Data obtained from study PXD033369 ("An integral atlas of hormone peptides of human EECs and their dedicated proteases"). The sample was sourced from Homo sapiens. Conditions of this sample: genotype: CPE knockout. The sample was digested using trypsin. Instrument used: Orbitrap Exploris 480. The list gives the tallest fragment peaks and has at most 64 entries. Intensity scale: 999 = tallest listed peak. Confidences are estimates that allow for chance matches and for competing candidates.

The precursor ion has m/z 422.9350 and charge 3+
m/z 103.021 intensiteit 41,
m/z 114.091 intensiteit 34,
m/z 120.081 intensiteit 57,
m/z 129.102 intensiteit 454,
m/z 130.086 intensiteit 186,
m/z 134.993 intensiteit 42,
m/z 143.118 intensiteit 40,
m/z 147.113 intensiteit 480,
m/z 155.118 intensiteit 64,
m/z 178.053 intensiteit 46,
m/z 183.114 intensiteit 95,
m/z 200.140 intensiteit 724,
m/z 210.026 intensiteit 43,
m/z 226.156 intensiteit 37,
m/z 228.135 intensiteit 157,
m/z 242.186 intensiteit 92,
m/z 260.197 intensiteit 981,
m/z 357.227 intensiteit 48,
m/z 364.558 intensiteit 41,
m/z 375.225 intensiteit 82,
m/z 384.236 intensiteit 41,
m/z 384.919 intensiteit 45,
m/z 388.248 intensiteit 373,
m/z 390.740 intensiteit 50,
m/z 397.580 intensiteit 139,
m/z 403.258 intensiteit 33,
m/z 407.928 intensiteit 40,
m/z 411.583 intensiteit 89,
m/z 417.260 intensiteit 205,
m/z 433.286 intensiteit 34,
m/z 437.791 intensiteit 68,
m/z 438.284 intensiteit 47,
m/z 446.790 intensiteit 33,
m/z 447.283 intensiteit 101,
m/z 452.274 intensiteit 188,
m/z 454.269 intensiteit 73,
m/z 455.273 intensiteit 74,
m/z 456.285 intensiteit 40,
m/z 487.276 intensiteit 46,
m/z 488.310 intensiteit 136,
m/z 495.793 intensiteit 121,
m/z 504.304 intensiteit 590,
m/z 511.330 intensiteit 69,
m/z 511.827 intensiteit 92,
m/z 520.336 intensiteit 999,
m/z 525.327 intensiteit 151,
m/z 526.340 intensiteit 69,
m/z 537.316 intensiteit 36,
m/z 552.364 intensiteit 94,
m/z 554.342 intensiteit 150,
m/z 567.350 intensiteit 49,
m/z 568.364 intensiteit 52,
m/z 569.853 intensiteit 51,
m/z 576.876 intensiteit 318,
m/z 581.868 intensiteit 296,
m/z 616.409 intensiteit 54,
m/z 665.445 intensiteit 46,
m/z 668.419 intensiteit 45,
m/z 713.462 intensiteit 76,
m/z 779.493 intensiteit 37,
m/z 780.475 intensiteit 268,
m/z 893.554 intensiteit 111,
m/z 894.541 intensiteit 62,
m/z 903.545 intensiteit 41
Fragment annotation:
147.11  y1+
260.20  y2+
375.23  y3+
488.31  y4+
616.41  y5+
713.46  y6+
357.23  y6++
520.34  y9++
576.88  y10++
384.92  y10+++
228.14  b2+
455.27  b4+
554.34  b5+
779.49  b7+
446.79  b8++
504.30  b9++
129.10  y1-H2O+
130.09  y1-NH3+
242.19  y2-H2O+
511.33  y9-H2O++
511.83  y9-NH3++
568.36  y10-NH3++
537.32  b5-NH3+
437.79  b8-H2O++
495.79  b9-NH3++
200.14  a2+
417.26  parent-NH3+++
226.16  internal PK
454.27  internal PKLD
567.35  internal PKLDL
First choice: NLARVPKLDLK (99%)
PTMs: none | Formula: C57H103N17O15 | Theoretical neutral mass: 1265.7820 Da | Error: +1.0 ppm | Share of listed intensity explained: 69% | Neutral mass: 1265.783 Da | Order not shown by the fragments: A3-R4